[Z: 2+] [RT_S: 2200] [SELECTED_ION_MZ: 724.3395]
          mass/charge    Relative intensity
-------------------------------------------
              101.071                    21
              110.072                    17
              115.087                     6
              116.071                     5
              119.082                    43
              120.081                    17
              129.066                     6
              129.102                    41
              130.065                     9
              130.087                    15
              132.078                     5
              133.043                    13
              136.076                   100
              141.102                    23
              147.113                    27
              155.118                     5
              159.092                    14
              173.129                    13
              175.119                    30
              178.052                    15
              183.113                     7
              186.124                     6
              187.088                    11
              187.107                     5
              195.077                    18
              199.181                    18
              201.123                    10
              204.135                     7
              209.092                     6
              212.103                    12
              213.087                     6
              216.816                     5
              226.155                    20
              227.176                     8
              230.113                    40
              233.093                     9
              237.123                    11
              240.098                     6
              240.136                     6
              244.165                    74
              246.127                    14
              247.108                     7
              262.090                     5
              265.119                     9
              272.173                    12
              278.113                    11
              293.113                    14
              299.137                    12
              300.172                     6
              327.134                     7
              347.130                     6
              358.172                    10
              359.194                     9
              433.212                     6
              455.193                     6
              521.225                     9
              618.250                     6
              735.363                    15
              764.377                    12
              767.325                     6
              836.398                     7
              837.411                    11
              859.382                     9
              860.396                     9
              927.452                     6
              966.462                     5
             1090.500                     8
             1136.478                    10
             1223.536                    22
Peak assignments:
136.076: Y immonium
244.165: y2
129.102: y1-H2O
230.113: b2
147.113: y1
101.071: Q immonium
226.155: y2-H2O
130.087: y1-NH3
212.103: b2-H2O
764.377: y6
358.172: b3
359.194: y3
521.225: int YEID
1090.500: y8
213.087: b2-NH3
927.452: y7
455.193: int QYY
Suggested sequence: TQQYYYEIDPK
P(correct): 99%
Mods: none
Molecular formula: C67H94N14O22
Theoretical neutral mass: 1446.6667 Da
Mass error: -1.6 ppm
Matched intensity: 43%
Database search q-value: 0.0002
Protein match: Alpha-1,4 glucan phosphorylase (RRG08_001256, A0AAE1B8T0)
Residues: 71-81
Organism: Elysia crispata
Measured neutral mass: 1446.664 Da

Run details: Origin (species): Elysia crispata. Mucus extracted in Tris/urea/SDS buffer, reduced, alkylated, acetone-precipitated; SDS-PAGE, in-gel trypsin digestion; nanoLC (EASY-Spray C18, 120 min gradient) on Q Exactive Orbitrap MS/MS. Experimental condition: material: mucus; time: adult. Protease used: trypsin. Note that the data were acquired on Q Exactive with HCD fragmentation.